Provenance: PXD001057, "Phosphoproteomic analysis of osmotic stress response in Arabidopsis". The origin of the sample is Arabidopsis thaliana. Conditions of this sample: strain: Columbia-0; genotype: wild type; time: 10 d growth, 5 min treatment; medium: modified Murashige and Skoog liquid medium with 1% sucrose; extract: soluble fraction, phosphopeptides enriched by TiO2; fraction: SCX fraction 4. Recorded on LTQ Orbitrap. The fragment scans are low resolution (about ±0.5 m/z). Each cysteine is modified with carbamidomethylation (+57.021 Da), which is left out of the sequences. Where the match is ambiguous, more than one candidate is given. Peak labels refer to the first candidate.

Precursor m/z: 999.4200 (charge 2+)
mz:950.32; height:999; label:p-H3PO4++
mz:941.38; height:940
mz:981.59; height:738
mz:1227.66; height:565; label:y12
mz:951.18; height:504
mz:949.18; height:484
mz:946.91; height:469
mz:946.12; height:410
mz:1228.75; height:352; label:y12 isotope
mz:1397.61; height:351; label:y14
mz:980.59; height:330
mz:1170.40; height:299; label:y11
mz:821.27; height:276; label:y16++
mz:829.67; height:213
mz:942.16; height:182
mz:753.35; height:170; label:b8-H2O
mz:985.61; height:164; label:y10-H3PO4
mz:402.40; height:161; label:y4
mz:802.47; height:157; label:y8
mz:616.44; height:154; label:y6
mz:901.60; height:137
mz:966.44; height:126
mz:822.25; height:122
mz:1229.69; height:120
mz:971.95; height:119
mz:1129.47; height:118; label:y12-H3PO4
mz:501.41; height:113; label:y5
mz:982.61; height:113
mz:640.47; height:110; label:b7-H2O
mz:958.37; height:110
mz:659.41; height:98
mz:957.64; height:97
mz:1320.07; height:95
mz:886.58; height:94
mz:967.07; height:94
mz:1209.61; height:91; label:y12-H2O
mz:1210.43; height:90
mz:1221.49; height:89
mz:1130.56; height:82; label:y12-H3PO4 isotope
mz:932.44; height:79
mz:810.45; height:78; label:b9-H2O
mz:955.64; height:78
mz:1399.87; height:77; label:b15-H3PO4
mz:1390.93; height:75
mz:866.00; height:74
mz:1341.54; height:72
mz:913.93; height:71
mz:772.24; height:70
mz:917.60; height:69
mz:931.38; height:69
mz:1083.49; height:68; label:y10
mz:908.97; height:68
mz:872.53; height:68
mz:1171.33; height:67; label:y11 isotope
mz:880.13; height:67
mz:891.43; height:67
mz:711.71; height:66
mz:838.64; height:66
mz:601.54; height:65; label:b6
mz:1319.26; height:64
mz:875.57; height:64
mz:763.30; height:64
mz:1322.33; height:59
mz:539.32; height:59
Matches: {"GLADEN[Deamidated]GLGSNS[Phospho]ADDVTGPK": 0.90, "GLADEN[Deamidated]GLGS[Phospho]NSADDVTGPK": 0.10}
The doubt is over which residue is modified.
Neutral mass: 1996.825 Da | Order not shown by the fragments: G1-D4, E5-N6, G7-L8, N11-S12, A13-D14, T17-K20